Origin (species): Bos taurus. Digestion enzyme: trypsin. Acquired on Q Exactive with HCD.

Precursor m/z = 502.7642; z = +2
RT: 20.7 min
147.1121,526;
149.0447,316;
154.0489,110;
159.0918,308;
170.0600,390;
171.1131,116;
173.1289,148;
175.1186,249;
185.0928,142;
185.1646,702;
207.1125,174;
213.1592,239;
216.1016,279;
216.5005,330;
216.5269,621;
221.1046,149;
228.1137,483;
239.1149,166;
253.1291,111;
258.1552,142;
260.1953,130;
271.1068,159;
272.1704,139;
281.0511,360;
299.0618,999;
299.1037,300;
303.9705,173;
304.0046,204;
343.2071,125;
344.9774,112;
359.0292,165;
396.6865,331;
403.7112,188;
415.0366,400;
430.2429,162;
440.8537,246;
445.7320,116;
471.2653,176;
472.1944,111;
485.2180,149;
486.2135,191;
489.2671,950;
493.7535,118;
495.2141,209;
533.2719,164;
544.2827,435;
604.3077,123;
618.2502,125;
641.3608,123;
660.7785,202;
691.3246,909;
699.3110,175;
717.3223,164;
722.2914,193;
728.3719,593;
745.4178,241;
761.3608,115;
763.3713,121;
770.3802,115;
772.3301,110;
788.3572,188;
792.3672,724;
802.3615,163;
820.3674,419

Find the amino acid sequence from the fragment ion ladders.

The precursor at m/z 502.7642 with charge 2+ has a neutral mass of 1003.514 Da.

For the y series, read from the C-terminus and start from water plus a proton (19.018):
y1 175.1186: +156.1008 = R
y2 272.1704: +97.0518 = P
y3 343.2071: +71.0367 = A
y4 430.2429: +87.0358 = S
y5 544.2827: +114.0398 = N
y6 691.3246: +147.0419 = M(+15.99)
y7 792.3672: +101.0426 = T
Delta mass, final y ion to intact peptide (MH+): 212.15 = a gap that could be L/I + V

Result: [212.15 Da]TM[Oxidation]NSAPR, incomplete where a mass is shown.

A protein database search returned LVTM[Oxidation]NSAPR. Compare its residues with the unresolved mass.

LV weighs 212.152, for the gap of 212.15.
The peptide's calculated mass is 1003.512 Da.

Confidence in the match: 0.99
Peaks accounted for:
m/z 175.1186: y1+ +R
m/z 272.1704: y2+ +P
m/z 343.2071: y3+ +A
m/z 430.2429: y4+ +S
m/z 544.2827: y5+ +N
m/z 691.3246: y6+ +M[Oxidation]
m/z 792.3672: y7+ +T
m/z 396.6865: y7++
m/z 213.1592: b2+ +LV
m/z 207.1125: y4-NH3++
m/z 728.3719: y7-CH4SO+
m/z 185.1646: a2+
m/z 493.7535: precursor-H2O++